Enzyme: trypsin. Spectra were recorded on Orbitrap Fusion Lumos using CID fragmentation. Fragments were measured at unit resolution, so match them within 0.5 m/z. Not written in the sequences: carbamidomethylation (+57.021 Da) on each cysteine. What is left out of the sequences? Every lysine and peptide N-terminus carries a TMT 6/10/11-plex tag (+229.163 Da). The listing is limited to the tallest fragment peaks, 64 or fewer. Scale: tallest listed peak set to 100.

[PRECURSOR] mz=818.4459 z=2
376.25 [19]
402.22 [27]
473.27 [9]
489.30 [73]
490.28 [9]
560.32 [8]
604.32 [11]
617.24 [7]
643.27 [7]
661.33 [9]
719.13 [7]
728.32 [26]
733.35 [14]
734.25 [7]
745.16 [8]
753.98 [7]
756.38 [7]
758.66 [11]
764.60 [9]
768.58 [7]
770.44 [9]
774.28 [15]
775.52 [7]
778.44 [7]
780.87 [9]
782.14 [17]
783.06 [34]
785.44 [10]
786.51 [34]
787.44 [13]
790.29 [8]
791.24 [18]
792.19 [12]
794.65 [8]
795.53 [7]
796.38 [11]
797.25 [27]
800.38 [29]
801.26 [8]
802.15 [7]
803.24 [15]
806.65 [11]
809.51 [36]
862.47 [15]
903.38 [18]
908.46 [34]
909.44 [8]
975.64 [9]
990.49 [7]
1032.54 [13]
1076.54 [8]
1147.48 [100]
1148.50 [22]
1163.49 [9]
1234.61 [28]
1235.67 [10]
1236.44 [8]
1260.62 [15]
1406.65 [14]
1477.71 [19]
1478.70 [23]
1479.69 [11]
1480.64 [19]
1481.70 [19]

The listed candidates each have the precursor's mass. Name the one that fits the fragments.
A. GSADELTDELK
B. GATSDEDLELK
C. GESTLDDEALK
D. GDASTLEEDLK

Select D (GDASTLEEDLK). The number of matched b and y ions is 9 for A, 7 for B, 8 for C and 18 for D.

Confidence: 0.99
Identified fragments: y1 (376.25), b2 (402.22), b3 (473.27), y2 (489.30), y2 isotope (490.28), b4 (560.32), y3 (604.32), b5-H2O (643.27), b5 (661.33), y4 (733.35), y4 isotope (734.25), b6-H2O (756.38), b6 (774.28), parent-H2O²⁺ (809.51), y5 (862.47), b7 (903.38), y6 (975.64), b8 (1032.54), y7 (1076.54), b9 (1147.48), b9 isotope (1148.50), y8 (1163.49), y9 (1234.61), y9 isotope (1235.67), b10 (1260.62)